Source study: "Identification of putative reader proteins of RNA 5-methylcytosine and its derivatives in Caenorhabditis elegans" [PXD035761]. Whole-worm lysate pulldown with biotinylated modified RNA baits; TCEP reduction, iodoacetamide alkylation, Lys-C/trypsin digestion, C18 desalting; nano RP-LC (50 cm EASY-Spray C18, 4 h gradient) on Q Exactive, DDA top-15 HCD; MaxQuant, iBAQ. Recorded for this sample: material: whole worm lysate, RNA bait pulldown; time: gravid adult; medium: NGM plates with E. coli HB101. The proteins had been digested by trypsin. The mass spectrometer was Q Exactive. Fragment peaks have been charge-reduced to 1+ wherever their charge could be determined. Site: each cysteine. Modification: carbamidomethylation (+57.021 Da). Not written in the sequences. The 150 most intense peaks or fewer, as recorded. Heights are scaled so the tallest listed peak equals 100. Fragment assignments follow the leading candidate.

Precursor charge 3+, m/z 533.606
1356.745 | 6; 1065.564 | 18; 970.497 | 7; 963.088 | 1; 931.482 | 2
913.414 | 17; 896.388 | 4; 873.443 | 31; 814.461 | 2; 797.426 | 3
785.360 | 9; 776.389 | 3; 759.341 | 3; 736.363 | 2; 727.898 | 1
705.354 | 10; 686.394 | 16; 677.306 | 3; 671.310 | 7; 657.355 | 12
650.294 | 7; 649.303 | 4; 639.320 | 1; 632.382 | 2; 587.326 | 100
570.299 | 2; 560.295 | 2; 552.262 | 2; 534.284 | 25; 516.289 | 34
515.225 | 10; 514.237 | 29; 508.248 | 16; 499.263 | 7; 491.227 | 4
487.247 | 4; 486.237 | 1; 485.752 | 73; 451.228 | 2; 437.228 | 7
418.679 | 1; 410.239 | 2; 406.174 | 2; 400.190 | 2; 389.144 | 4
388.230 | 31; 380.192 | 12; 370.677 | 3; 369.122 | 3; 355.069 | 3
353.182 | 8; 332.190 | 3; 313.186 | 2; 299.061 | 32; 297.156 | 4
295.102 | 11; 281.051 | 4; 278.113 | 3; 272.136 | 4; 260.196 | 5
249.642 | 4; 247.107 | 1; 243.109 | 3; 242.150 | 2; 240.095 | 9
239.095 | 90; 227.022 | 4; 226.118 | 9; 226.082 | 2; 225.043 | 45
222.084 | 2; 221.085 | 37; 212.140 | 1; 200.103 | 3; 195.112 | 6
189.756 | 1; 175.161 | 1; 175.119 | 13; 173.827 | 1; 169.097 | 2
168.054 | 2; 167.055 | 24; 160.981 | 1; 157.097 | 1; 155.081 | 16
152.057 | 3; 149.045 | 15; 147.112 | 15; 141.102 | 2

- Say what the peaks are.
  * 155.08 = b2
* 175.12 = y1
* 243.11 = int. QGG
* 380.19 = b4
* 388.23 = y4
* 406.17 = int. QYN
* 451.23 = int. PPQQ
* 491.23 = b5-NH3
* 499.26 = y5-NH3
* 508.25 = b5
* 516.29 = y5
* 570.30 = y6-NH3
* 587.33 = y6
* 671.31 = b6
* 686.39 = y7
* 759.34 = int. PQQYNQ
* 785.36 = b7
* 797.43 = y8-NH3
* 896.39 = b8-NH3
* 913.41 = b8

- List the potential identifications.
  GPPQQYNQVAQGGVR [firm, 99%]

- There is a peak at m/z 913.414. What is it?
  Ion b8 is the peak at m/z 913.414: the first 8 residues (GPPQQYNQ), charge 1+.